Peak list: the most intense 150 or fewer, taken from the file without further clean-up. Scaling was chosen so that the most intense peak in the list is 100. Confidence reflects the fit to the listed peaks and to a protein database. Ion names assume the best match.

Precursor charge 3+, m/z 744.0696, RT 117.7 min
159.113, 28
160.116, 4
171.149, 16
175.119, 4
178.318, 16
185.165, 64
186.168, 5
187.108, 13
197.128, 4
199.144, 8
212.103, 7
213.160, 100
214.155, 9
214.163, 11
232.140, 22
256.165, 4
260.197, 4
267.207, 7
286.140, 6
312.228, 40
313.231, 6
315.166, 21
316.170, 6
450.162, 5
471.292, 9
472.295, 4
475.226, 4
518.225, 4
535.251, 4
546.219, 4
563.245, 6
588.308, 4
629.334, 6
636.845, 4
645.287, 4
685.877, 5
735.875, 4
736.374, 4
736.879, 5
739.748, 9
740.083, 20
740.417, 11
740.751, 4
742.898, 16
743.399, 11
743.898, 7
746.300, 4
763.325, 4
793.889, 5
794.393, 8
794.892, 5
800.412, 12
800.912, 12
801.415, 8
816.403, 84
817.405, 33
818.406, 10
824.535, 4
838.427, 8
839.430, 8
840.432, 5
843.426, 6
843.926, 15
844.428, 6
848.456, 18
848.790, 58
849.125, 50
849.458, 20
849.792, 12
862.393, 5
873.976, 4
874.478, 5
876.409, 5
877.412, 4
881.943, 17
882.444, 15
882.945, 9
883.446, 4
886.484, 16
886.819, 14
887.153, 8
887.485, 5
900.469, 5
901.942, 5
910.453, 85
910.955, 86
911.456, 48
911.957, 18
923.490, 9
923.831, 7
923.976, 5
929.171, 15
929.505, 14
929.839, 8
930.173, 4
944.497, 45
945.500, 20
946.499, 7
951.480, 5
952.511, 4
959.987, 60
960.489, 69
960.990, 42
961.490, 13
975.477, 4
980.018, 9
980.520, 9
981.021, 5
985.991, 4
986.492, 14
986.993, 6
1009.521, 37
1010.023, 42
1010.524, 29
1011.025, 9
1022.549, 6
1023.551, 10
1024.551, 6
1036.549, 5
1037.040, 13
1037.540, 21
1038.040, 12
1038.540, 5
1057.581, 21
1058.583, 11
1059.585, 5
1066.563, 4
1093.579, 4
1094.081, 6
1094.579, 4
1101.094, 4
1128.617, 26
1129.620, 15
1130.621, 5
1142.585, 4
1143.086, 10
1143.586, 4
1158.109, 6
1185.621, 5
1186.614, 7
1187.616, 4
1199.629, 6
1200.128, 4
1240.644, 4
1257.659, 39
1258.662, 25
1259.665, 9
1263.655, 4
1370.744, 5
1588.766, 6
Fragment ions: 175.119 -> y1 +R; 232.140 -> y2 +G; 475.226 -> y4 +QD; 588.308 -> y5 +L; 816.403 -> y7 +PM; 944.497 -> y8 +K; 1057.581 -> y9 +I; 1128.617 -> y10 +A; 1257.659 -> y11 +E; 629.334 -> y11^2; 1370.744 -> y12 +I; 685.877 -> y12^2; 800.412 -> y14^2 +DN; 881.943 -> y15^2 +Y; 910.453 -> y16^2 +G; 959.987 -> y17^2 +V; 1009.521 -> y18^2 +V; 213.160 -> b2 +VL; 312.228 -> b3 +V; 1240.644 -> y11-NH3; 901.942 -> y16-NH3^2; 951.480 -> y17-NH3^2; 843.426 -> b8-NH3; 185.165 -> a2; 171.149 -> int(VV-CO); 199.144 -> int(VV); 256.165 -> int(VVG); 450.162 -> int(GYDN); 186.168 -> a2 13C; 214.163 -> b2 13C; 313.231 -> b3 13C; 800.912 -> y14^2 13C; 801.415 -> y14^2 13C2; 817.405 -> y7 13C; 818.406 -> y7 13C2; 844.428 -> b8-NH3 13C; 882.444 -> y15^2 13C; 882.945 -> y15^2 13C2; 883.446 -> y15^2 13C3; 910.955 -> y16^2 13C; 911.456 -> y16^2 13C2; 911.957 -> y16^2 13C3; 945.500 -> y8 13C; 946.499 -> y8 13C2; 960.489 -> y17^2 13C; 960.990 -> y17^2 13C2; 961.490 -> y17^2 13C3; 1010.023 -> y18^2 13C; 1010.524 -> y18^2 13C2; 1011.025 -> y18^2 13C3; 1058.583 -> y9 13C; 1059.585 -> y9 13C2; 1129.620 -> y10 13C; 1130.621 -> y10 13C2; 1258.662 -> y11 13C; 1259.665 -> y11 13C2
Hits:
  VLVVGYDNIEAIKPMLQDGR (very high)
Monoisotopic mass: 2229.1827 Da
Precursor mass error: +1.9 ppm
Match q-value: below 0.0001

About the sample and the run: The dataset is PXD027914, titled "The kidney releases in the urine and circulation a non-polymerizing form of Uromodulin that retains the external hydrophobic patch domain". Conditions of this sample: organism: Homo sapiens; method: Orbitrap Fusion Lumos, trypsin digest, EThcD. For digestion, trypsin was used. Spectra were acquired by HCD fragmentation.